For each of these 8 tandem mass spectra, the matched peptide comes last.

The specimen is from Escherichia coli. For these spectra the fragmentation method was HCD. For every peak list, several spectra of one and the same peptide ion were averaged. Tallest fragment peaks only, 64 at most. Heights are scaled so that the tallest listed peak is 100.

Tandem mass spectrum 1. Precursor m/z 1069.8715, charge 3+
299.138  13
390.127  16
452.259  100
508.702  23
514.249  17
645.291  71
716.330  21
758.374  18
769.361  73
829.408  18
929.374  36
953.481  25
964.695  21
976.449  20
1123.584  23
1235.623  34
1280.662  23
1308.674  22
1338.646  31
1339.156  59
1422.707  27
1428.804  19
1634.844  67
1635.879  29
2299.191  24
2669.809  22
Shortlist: {"M[Oxidation]LASLPAEWCNIDILVNNAGLALGMEPAHK": 0.90}
Assigned peaks:
  452.26 y(4)
  769.36 y(7)
  829.41 b(8)
  953.48 y(9)
  1123.58 y(11)
  1308.67 y(13)
  1422.71 y(14)
  1634.84 y(16)

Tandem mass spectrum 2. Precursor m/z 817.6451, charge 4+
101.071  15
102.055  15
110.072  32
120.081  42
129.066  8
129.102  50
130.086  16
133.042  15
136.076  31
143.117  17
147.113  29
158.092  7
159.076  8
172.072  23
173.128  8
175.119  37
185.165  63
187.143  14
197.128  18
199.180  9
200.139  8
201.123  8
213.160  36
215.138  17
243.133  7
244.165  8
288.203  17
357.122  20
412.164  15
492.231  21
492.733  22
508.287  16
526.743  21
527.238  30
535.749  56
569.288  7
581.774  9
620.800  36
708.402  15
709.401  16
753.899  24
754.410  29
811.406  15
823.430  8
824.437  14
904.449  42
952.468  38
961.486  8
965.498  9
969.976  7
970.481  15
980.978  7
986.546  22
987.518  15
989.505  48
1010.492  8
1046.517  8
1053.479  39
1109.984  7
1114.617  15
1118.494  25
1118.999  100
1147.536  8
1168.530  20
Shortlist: {"QIM[Oxidation]VYTHDS[Malonyl]IGLGEDGPTHQAVEQLASLR": 0.90}
Assigned peaks:
  101.07 a(1)
  102.06 immonium E
  110.07 immonium H
  136.08 immonium Y
  158.09 y(1)-17
  175.12 y(1)
  288.20 y(2)
  753.90 y(14)(2+)
  754.41 y(14)(2+) M+1
  811.41 y(15)(2+)
  904.45 y(17)(2+)
  952.47 y(18)-17(2+)
  980.98 y(19)-17(2+)
  986.55 y(9)
  989.51 y(19)(2+)
  1114.62 y(10)
  1168.53 b(21)-17(2+)

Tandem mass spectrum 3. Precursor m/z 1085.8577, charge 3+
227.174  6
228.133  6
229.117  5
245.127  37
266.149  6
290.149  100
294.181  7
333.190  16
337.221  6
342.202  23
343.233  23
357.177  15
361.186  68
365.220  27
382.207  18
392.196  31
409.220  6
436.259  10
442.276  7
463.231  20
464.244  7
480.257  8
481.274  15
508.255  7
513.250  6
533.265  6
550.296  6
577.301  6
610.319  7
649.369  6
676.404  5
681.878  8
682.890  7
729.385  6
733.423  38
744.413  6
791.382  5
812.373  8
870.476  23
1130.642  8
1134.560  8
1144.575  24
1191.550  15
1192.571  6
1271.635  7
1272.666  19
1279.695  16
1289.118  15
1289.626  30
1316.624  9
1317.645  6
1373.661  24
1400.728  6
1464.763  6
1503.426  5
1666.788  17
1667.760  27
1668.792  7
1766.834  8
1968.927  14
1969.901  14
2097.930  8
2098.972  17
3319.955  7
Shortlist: {"AAFAFPAPVANVESDVGC[Carbamidomethyl]LE[Phospho]LFHGPTLAFK": 0.90}
Assigned peaks:
  266.15 int. PAP
  290.15 b(3)
  294.18 y(2)
  333.19 a(4)
  361.19 b(4)
  365.22 y(3)
  382.21 int. PVAN
  436.26 int. PAPVA
  463.23 int. FAFP
  480.26 a(5)
  481.27 int. PVANV
  508.26 b(5)
  550.30 int. PAPVAN
  610.32 int. PVANVE
  676.40 y(6)
  733.42 y(7)
  870.48 y(8)
  1130.64 y(10)
  1192.57 y(21)(2+)

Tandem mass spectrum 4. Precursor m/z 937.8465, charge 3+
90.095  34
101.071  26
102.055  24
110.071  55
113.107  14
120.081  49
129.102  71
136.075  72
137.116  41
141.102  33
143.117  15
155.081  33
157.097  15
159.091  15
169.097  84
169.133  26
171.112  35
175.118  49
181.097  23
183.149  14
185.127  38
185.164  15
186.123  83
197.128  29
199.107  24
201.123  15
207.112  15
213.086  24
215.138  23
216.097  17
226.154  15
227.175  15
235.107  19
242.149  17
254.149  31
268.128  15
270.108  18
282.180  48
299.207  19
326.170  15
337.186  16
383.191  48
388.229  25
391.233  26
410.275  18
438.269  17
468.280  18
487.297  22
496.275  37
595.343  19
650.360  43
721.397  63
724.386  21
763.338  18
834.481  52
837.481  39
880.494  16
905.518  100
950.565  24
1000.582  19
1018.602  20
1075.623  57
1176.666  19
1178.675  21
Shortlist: {"[Carboxymethyl]-GVLKPGVELVEPTSGNTGIALAYVAAAR": 0.90}
Assigned peaks:
  102.06 immonium E
  136.08 immonium Y
  175.12 y(1)
  242.15 int. GIA
  254.15 int. PGV
  326.17 int. VEP
  383.19 int. PGVE
  388.23 y(4)
  438.27 b(4)-18
  487.30 y(5)
  496.28 int. PGVEL
  595.34 int. PGVELV
  650.36 y(6)
  721.40 y(7)
  724.39 b(14)-17(2+)
  834.48 y(8)
  905.52 y(9)
  1018.60 y(10)
  1075.62 y(11)
  1176.67 y(12)

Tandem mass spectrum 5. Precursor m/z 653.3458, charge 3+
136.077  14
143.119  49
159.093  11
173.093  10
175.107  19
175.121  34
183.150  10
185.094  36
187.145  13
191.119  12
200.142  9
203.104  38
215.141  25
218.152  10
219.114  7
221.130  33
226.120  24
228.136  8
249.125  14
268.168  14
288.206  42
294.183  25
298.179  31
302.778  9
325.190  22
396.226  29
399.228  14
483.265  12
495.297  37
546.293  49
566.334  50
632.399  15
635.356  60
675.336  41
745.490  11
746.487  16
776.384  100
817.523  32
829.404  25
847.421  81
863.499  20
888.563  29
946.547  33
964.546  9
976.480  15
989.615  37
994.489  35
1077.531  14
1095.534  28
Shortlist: {"[Carbamidomethyl]-LPQVASPLTFATEEEIR": 0.99}
Assigned peaks:
  143.12 a(1)
  173.09 int. AT
  175.12 y(1)
  185.09 int. SP
  187.15 int. LT-28
  191.12 int. FA-28
  200.14 int. QV-28
  215.14 int. LT
  219.11 int. FA
  221.13 int. TF-28
  226.12 int. PQ
  228.14 int. QV
  249.13 int. TF
  268.17 b(2)
  288.21 y(2)
  298.18 int. SPL
  325.19 int. PQV
  396.23 b(3)
  399.23 int. SPLT
  483.27 int. PQVAS
  495.30 b(4)
  546.29 y(4)
  566.33 b(5)
  635.36 b(6)-18
  675.34 y(5)
  776.38 y(6)
  829.40 y(7)-18
  847.42 y(7)
  863.50 b(8)
  946.55 b(9)-18
  964.55 b(9)
  976.48 y(8)-18
  994.49 y(8)
  1077.53 y(9)-18
  1095.53 y(9)

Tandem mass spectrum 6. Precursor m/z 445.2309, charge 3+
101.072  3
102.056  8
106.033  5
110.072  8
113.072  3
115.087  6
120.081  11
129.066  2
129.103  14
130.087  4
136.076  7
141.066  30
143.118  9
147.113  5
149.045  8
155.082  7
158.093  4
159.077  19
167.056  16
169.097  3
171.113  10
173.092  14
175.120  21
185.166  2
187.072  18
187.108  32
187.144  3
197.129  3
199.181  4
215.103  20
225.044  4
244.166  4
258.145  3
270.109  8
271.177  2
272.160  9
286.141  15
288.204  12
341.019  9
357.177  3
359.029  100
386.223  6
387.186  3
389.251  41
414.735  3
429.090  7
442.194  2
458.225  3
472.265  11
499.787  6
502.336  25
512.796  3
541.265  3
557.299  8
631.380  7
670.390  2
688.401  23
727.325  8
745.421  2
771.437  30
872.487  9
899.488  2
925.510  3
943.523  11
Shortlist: {"ADVAM[Carbamidomethyl]TGEITLR": 0.98}
Assigned peaks:
  102.06 immonium E
  158.09 y(1)-17
  159.08 a(2)
  175.12 y(1)
  187.07 b(2)
  258.15 a(3)
  271.18 y(2)-17
  286.14 b(3)
  288.20 y(2)
  357.18 b(4)
  386.22 y(7)-18(2+)
  389.25 y(3)
  502.34 y(4)
  631.38 y(5)
  670.39 y(6)-18
  688.40 y(6)
  771.44 y(7)-18

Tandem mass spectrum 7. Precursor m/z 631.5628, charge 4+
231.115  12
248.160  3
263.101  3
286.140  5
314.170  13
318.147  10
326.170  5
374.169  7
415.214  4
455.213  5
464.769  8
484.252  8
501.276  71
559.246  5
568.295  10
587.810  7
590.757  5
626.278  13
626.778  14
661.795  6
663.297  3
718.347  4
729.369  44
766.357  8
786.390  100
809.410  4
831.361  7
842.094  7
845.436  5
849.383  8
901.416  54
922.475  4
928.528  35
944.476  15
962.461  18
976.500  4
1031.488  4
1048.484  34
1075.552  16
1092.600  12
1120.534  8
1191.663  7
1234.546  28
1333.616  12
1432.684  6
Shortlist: {"VMSM[Oxidation]VDSVLLVVDAFDGPMPQTR": 0.90}
Assigned peaks:
  231.12 b(2)
  263.10 int. FD
  286.14 int. VDA
  314.17 int. VVD
  318.15 b(3)
  415.21 int. DSVL
  484.25 y(4)-17
  501.28 y(4)
  729.37 y(6)
  786.39 y(7)
  901.42 y(8)
  1048.48 y(9)
  1234.55 y(11)
  1333.62 y(12)
  1432.68 y(13)

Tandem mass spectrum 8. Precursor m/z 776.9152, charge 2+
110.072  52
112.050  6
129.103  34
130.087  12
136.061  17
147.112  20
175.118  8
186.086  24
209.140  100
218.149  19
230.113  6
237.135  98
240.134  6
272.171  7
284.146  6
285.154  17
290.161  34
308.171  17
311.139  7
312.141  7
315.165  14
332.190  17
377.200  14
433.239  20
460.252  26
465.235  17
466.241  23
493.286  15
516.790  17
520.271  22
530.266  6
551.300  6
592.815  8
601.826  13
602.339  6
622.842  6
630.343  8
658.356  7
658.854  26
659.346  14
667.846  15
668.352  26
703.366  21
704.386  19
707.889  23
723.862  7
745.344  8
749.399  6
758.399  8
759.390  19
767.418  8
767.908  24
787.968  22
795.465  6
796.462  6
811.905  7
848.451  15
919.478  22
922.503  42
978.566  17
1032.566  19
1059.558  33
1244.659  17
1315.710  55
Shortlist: {"HVAK[Carboxymethyl]HFAALSTNAK": 0.99}
Assigned peaks:
  110.07 immonium H
  129.10 y(1)-18
  130.09 y(1)-17
  147.11 y(1)
  186.09 int. NA
  209.14 a(2)
  218.15 y(2)
  237.14 b(2)
  290.16 b(3)-18
  308.17 b(3)
  315.17 y(3)-17
  332.19 y(3)
  433.24 y(4)
  520.27 y(5)
  658.85 y(12)(2+)
  659.35 b(12)-18(2+)
  668.35 b(12)(2+)
  704.39 y(7)
  758.40 y(8)-17
  767.91 p-18(2+)
  922.50 y(9)
  1059.56 y(10)